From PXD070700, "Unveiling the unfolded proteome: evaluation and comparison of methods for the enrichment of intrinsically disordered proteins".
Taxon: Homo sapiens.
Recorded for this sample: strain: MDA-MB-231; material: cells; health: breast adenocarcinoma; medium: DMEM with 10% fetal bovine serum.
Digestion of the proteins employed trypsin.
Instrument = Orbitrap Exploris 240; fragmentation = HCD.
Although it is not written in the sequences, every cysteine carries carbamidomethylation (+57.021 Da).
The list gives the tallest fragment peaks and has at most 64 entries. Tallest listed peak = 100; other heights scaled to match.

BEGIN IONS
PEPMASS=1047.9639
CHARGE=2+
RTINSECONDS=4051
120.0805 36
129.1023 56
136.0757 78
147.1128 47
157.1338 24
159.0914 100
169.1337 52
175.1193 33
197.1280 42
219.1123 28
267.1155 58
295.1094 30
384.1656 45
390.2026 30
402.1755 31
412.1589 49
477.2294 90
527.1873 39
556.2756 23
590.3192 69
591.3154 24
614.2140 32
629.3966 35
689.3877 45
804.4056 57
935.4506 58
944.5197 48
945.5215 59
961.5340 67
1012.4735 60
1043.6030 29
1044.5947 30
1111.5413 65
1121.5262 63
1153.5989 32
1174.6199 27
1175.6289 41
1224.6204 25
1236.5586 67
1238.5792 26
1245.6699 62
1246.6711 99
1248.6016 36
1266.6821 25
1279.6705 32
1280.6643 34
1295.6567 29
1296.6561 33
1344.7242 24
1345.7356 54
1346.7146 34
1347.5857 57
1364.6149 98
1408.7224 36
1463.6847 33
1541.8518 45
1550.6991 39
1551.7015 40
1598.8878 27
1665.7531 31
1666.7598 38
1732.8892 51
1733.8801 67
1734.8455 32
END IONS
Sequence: EGGWDSVQDWMDVLSGGEK
How sure: 90%
Calculated mass: 2093.9000 Da
Precursor error: +6.3 ppm
Share of listed intensity explained: 39%
Bond coverage: 13 of 18
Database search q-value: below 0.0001
Source protein: ATP-binding cassette sub-family D member 3 (ABCD3, P28288)
Protein's organism: Homo sapiens
Order not shown by the fragments: E1-W4, G16-E18
Annotation:
y1-H2O: 129.1023
y1: 147.1128
imm W: 159.0914
y4: 390.2026
b4-H2O: 412.1589
y5: 477.2294
b5-H2O: 527.1873
y6: 590.3192
b6-H2O: 614.2140
y7: 689.3877
y8: 804.4056
y9: 935.4506
y10: 1121.5262
y11: 1236.5586
y12-NH3: 1347.5857
y12: 1364.6149
y13: 1463.6847
y14: 1550.6991
y14 M+1: 1551.7015
y15: 1665.7531
y15 M+1: 1666.7598